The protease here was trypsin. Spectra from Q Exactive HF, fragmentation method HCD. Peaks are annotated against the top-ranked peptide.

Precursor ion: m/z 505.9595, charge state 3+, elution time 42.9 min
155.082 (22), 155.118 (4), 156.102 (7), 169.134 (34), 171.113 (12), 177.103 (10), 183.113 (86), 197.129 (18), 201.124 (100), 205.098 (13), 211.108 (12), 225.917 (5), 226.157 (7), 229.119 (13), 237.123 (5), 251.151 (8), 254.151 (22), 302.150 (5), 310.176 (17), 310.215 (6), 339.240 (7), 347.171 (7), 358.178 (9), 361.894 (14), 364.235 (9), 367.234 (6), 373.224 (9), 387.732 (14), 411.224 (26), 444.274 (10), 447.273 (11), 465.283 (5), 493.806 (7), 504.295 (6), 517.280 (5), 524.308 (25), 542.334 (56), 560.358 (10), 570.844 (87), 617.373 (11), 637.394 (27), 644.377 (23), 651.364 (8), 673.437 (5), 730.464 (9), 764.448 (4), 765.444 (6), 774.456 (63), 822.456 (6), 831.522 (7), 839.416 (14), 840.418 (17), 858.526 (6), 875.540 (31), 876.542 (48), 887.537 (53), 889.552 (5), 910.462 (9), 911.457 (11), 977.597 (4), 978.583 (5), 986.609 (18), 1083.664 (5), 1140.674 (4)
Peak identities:
| m/z | ion |
|---|---|
| 201.124 | a(2)+ |
| 570.844 | y(10)++ |
| 774.456 | y(6)+ |
| 542.334 | y(9)++ |
| 887.537 | y(7)+ |
| 169.134 | int. PV-CO |
| 637.394 | y(5)+ |
| 411.224 | y(3)+ |
| 524.308 | y(4)+ |
| 644.377 | y(11)++ |
| 155.082 | int. GP |
| 254.151 | int. GPV |
| 197.129 | int. PV |
| 986.609 | y(8)+ |
| 310.176 | y(2)+ |
| 387.732 | y(6)++ |
| 229.119 | b(2)+ |
| 205.098 | int. FG |
| 211.108 | b(2)-H2O+ |
| 447.273 | int. PVLH |
| 444.274 | y(7)++ |
| 560.358 | int. PVLHI |
| 177.103 | int. FG-CO |
| 358.178 | b(3)-H2O+ |
| 364.235 | int. LHI |
| 251.151 | int. LH |
| 493.806 | y(8)++ |
| 310.215 | int. PVL |
| 367.234 | int. GPVL |
| 1083.664 | y(9)+ |
| 673.437 | int. PVLHII |
| 302.150 | int. FGP |
| 465.283 | int. HIIT |
| 1140.674 | y(10)+ |
Candidate sequences:
1) EVFGPVLHIITYK (very strong, 99%)
Calculated monoisotopic mass: 1514.8497 Da
Mass error: +4.6 ppm
Explained intensity: 67%
Precursor neutral mass: 1514.857 Da
Residues the ladder does not order: E1-V2, Y12-K13